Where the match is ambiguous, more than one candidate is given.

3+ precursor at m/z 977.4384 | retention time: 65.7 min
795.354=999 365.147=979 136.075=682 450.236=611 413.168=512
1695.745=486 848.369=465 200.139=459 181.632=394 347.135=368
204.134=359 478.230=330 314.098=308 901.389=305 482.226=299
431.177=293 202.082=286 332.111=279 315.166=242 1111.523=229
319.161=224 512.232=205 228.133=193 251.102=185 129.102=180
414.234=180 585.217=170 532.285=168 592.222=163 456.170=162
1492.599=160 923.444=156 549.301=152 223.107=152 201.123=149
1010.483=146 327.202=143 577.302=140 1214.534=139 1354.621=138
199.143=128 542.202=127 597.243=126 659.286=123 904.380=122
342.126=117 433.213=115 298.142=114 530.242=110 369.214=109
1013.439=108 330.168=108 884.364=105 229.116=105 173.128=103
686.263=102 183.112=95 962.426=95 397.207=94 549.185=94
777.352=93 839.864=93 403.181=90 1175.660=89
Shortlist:
1. YSNIVVDDTVEPDENETSKPTDYDGK, 0.99
Modified residues: none
Theoretical neutral mass: 2929.2989 Da
Matched intensity: 78%
Residues the ladder does not order: Y1-S2, V6-T9, V10-E11, P12-E14, N15-E16, P20-T21, G25-K26
Peak labels: [(129.102, "y1-H2O"), (136.075, "Y immonium"), (173.128, "internal TV-CO"), (183.112, "internal TV-H2O"), (199.143, "internal VV"), (200.139, "internal NI-CO"), (201.123, "internal TV"), (202.082, "internal SN"), (204.134, "y2"), (223.107, "a2"), (228.133, "internal NI"), (229.116, "internal VE"), (251.102, "b2"), (314.098, "internal DDT-H2O"), (315.166, "internal SNI"), (319.161, "y3"), (327.202, "internal NIV"), (330.168, "internal TVE"), (332.111, "internal DDT"), (347.135, "b3-H2O"), (365.147, "b3"), (414.234, "internal SNIV"), (431.177, "internal VDDT"), (450.236, "a4"), (456.170, "internal PDEN"), (478.230, "b4"), (482.226, "y4"), (549.301, "a5"), (577.302, "b5"), (585.217, "internal PDENE"), (592.222, "internal PTDYD"), (597.243, "y5"), (686.263, "internal PDENET"), (777.352, "y7-H2O"), (795.354, "y7"), (839.864, "y15-NH3++"), (848.369, "y15++"), (904.380, "y16-NH3++"), (923.444, "y8"), (962.426, "y17++"), (1010.483, "y9"), (1111.523, "y10"), (1354.621, "y12"), (1695.745, "y15")]

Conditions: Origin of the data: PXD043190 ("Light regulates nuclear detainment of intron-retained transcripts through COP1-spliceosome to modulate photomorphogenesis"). Sample from Arabidopsis thaliana. Conditions of this sample: genotype: DCS1 overexpression (YFP tag); treatment: immunoprecipitation bait DCS1 (YFP tag). The sample was digested using trypsin. Instrument and fragmentation method: Orbitrap Fusion, HCD.